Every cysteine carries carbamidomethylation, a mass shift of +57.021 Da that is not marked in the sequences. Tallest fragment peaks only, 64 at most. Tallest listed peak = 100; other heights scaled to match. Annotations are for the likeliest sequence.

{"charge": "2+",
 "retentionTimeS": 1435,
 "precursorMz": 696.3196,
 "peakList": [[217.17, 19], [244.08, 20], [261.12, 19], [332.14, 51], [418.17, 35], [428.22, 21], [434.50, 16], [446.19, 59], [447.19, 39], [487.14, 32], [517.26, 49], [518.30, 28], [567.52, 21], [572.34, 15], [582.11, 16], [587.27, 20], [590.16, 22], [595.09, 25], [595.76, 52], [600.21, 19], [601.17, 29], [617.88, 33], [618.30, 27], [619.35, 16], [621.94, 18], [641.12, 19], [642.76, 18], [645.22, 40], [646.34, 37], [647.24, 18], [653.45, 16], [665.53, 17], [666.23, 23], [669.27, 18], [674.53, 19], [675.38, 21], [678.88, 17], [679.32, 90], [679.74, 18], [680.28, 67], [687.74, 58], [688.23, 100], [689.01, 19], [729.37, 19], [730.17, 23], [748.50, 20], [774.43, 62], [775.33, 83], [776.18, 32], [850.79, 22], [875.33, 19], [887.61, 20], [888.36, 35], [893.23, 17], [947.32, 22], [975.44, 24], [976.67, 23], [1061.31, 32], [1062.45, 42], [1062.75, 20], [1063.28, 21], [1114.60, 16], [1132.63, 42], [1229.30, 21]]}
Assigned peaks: 261.12 (y2+ +NK); 332.14 (y3+ +A); 446.19 (y4+ +N); 517.26 (y5+ +A); 645.22 (y6+ +Q); 774.43 (y7+ +E); 887.61 (y8+ +L); 1061.31 (y10+ +SS); 595.76 (y11++ +Q); 418.17 (b4+); 618.30 (b6+ +SL); 875.33 (b8+ +EQ); 244.08 (y2-NH3+); 428.22 (y4-H2O+); 487.14 (b5-H2O+); 600.21 (b6-H2O+); 601.17 (b6-NH3+); 729.37 (b7-H2O+); 730.17 (b7-NH3+); 688.23 (p-NH3++)
Candidate sequences:
* SDQSSLEQANANK: high
Molecular formula: C54H90N18O25
Theoretical neutral mass: 1390.6325 Da
Mass error: -5.6 ppm
Intensity explained: 38%
From protein: Mandelate racemase/muconate lactonizing enzyme C-terminal domain-containing protein (AB1Y20_013985, A0AB34IHY1)
Residues: 410-422
Species: Prymnesium parvum
Residues the ladder does not order: S1-D2, N12-K13

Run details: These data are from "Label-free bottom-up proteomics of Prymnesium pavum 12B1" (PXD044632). Origin (species): Prymnesium parvum. Experimental condition: strain: 12B1; material: lyophilized cell pellet; extract: tryptic peptides (urea/SDS lysate). The digest was prepared with trypsin. Tandem mass spectra were obtained on Orbitrap Fusion by means of CID fragmentation. Fragment tolerance: 0.5 m/z.